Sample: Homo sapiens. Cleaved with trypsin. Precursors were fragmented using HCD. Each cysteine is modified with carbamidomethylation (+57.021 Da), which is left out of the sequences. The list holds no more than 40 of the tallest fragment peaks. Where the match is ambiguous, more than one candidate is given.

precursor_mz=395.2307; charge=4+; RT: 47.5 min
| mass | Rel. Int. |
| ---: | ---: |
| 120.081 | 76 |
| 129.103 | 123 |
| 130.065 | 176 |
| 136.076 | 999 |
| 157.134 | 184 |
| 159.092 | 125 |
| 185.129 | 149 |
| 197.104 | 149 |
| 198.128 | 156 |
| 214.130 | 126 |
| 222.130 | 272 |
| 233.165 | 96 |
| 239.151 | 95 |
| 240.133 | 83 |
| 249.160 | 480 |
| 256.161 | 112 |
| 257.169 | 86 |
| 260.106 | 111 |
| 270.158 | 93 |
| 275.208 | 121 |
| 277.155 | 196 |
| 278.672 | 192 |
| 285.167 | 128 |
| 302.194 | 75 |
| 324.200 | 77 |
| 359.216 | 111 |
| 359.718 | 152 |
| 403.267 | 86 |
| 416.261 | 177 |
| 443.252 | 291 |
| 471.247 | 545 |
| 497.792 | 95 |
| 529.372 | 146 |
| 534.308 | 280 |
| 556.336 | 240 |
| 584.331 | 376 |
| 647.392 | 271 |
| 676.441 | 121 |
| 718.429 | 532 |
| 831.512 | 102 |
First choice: GRAWLYLALMQKK, 99%
Mods: none
Molecular formula: C74H120N20O16S
Calculated monoisotopic mass: 1576.8912 Da
Error: +1.6 ppm
Source protein: RUN and FYVE domain-containing protein 1 (RUFY1, Q96T51)
Taxon: Homo sapiens
Measured neutral mass: 1576.894 Da
Peak annotations: 136.076 -> immonium Y, 471.247 -> b4, 718.429 -> y6, 249.160 -> LY-CO internal, 584.331 -> b5, 443.252 -> a4, 534.308 -> y4, 647.392 -> y5, 556.336 -> a5, 277.155 -> LY internal, 157.134 -> LA-CO internal, 416.261 -> y7²⁺, 359.718 -> y6²⁺, 185.129 -> LA internal, 197.104 -> b2-NH3, 285.167 -> b3, 214.130 -> b2, 159.092 -> immonium W, 129.103 -> y1-H2O, 275.208 -> y2, 260.106 -> MQ internal, 831.512 -> y7, 497.792 -> y8²⁺, 403.267 -> y3, 257.169 -> a3, 324.200 -> y5²⁺